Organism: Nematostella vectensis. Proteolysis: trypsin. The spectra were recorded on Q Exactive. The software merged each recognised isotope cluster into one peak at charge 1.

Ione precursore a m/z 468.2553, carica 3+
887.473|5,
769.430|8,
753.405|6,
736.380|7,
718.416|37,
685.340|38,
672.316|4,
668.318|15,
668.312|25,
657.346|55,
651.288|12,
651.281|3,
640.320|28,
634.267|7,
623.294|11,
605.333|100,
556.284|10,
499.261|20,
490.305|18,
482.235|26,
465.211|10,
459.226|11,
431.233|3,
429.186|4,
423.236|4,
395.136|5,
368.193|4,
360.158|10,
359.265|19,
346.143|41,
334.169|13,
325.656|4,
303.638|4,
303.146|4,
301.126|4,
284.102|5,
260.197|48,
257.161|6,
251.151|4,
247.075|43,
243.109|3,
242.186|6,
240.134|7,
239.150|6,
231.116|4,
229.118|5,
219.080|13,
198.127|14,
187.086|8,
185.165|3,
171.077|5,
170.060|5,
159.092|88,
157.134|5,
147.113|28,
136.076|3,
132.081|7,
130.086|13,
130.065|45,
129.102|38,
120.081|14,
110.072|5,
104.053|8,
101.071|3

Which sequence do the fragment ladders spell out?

The precursor m/z of 468.2553 at charge 3+ translates to a neutral mass of 1401.744 Da.

y series, reading in from the C-terminus, initial value water plus a proton (19.018):
y1 147.113: +128.095 = K
y2 260.197: +113.084 = L/I
y3 359.265: +99.068 = V
y4 490.305: +131.040 = M
y5 605.333: +115.028 = D
y6 718.416: +113.083 = L/I
Final y -> MH+: 684.34 = an unread stretch

b series, N-terminal end first, starting from the mass of a proton (1.007):
b2 257.161: +256.154 = a gap (could be K + Q, in either order)
b4 499.261: +242.100 = a gap (could be N + Q, in either order)
b5 685.340: +186.079 = W

Sequence with mass gaps: [gap 256.154][gap 242.100]WLDMVLK. Leu and Ile weigh the same, so both are written L.

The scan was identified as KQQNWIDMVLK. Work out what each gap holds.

- KQ: calculated 256.154, observed 256.154
- QN: calculated 242.102, observed 242.100
Its calculated mass is 1401.744 Da, and the precursor gives 1401.744.

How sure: near certain, 99%
Interpreted peaks:
* 101.07 = imm(Q)
* 104.05 = imm(M)
* 120.08 = b2-18^2
* 129.10 = y1-18
* 130.09 = y1-17
* 147.11 = y1
* 159.09 = imm(W)
* 219.08 = int(DM-28)
* 229.12 = int(ID)
* 231.12 = int(MV)
* 239.15 = b2-18
* 240.13 = b2-17
* 242.19 = y2-18
* 243.11 = int(QN)
* 247.08 = int(DM)
* 257.16 = b2
* 260.20 = y2
* 334.17 = b5-18^2
* 346.14 = int(DMV)
* 359.27 = y3
* 360.16 = int(IDM)
* 368.19 = b3-17
* 429.19 = int(QNW)
* 459.23 = int(IDMV)
* 482.24 = b4-17
* 490.31 = y4
* 499.26 = b4
* 605.33 = y5
* 657.35 = a5
* 668.32 = b5-17
* 685.34 = b5
* 718.42 = y6
* 887.47 = y7-17